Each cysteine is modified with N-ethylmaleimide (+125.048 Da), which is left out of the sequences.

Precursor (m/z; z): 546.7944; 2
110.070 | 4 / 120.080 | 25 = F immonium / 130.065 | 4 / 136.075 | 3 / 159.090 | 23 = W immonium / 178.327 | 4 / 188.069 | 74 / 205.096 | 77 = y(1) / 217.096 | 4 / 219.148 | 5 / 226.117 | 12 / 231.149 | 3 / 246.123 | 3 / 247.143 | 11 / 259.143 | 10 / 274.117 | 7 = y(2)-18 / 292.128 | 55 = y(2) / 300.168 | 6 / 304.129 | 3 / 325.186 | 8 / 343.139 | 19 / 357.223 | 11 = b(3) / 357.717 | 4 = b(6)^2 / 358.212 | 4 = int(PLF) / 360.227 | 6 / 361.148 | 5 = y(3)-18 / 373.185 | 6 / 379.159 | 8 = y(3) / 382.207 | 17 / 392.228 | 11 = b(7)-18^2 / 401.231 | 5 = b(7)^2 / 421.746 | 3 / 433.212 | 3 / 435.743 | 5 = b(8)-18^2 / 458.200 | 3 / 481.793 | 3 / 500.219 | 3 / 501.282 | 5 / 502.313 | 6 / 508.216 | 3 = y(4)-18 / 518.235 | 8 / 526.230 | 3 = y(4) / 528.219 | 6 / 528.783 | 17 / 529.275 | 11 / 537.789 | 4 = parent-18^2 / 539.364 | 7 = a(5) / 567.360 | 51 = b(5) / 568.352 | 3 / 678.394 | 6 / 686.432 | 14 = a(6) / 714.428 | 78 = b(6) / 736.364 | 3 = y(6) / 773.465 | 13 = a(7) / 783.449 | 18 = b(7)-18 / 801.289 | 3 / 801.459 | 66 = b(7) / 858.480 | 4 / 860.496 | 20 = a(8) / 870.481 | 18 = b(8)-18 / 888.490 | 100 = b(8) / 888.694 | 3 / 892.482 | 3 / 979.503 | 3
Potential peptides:
#1 RLSPLFSSW - 0.99
Elemental formula: C52H77N13O13
Precursor mass error: -2.0 ppm
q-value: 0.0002
Precursor neutral mass: 1091.574 Da
Order not shown by the fragments: R1-S3, P4-L5

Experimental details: The study's record names Yarrowia lipolytica and Rhodotorula toruloides. Experimental condition: strain: IFO0880; material: cells; method: label-free data-dependent acquisition, Orbitrap Fusion Lumos. The peptides result from digestion with trypsin. Ions fragmented via HCD.